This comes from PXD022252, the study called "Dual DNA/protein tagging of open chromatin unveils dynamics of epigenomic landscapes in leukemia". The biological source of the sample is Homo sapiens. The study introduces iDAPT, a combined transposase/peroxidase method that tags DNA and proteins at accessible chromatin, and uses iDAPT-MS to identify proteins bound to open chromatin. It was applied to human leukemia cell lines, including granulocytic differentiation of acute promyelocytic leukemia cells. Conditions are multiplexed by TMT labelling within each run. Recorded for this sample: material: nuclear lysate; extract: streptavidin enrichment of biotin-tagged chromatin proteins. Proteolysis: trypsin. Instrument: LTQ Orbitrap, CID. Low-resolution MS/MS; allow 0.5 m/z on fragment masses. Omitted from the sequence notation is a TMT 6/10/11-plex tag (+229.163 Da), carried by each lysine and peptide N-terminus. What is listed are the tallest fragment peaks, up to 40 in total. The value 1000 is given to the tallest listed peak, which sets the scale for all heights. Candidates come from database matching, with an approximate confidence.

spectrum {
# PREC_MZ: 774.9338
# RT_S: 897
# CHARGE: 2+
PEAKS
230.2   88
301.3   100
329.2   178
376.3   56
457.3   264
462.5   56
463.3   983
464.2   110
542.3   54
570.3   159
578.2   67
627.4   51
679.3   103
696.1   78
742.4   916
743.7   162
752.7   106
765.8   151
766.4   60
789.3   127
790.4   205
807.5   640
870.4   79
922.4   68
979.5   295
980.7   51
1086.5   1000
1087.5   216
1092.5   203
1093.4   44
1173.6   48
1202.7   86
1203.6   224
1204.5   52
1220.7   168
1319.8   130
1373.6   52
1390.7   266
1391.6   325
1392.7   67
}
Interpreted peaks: 376.3 y1 +K, 463.3 y2 +S, 578.2 y3 +D, 679.3 y4 +T, 807.5 y5 +Q, 922.4 y6 +D, 979.5 y7 +G, 1092.5 y8 +L, 1220.7 y9 +Q, 329.2 b1 +V, 457.3 b2 +Q, 570.3 b3 +L, 627.4 b4 +G, 742.4 b5 +D, 870.4 b6 +Q, 1086.5 b8 +TD, 1173.6 b9 +S, 789.3 y5-H2O, 790.4 y5-NH3, 1202.7 y9-H2O, 1203.6 y9-NH3, 301.3 a1, 542.3 a3, 765.8 precursor-H2O++, 464.2 y2 isotope, 1087.5 b8 isotope, 1093.4 y8 isotope, 1204.5 y9-NH3 isotope
Rank 1: VQLGDQTDSK
Match confidence: 0.99
Next best: none close
Calculated monoisotopic mass: 1547.8561 Da | Mass error: -2.0 ppm | Explained intensity: 82% | Cleavages seen: 9 of 9 | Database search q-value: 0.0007 | Species: Homo sapiens | Residues the ladder does not order: none